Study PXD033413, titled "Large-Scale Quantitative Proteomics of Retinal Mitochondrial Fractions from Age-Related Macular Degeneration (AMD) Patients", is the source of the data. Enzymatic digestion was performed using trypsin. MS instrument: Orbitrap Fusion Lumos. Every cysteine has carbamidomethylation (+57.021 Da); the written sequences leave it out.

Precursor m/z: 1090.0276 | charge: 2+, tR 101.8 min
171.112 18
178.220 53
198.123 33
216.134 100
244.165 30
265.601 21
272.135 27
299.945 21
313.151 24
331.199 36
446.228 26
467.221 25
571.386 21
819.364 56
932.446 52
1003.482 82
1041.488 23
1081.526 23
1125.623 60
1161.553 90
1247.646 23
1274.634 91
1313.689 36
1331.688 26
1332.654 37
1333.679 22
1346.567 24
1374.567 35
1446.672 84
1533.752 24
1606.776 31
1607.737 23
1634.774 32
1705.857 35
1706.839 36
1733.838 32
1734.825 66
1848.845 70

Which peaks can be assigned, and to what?
LG internal at 171.112, SK-H2O internal at 198.123, SK internal at 216.134, y2 at 244.165, b2 at 272.135, y3 at 331.199, y4 at 446.228, b7 at 819.364, b8 at 932.446, b9 at 1003.482, precursor-NH3^2 at 1081.526, b11 at 1161.553, b12 at 1274.634, b14 at 1446.672, a16 at 1606.776, b16 at 1634.774, b17 at 1733.838, b18 at 1848.845

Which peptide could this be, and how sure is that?
DRPSFSEIASALGDSTVDSKP
Estimated probability: 99%

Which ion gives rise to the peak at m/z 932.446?
The ion at m/z 932.446 is b8, corresponding to the first 8 residues (DRPSFSEI), charge 1+.

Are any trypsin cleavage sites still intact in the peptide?
No site was missed.

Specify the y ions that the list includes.
y2, y3 and y4.

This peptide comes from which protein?
Inactive tyrosine-protein kinase 7 (PTK7, Q13308), residues 1050 to 1070.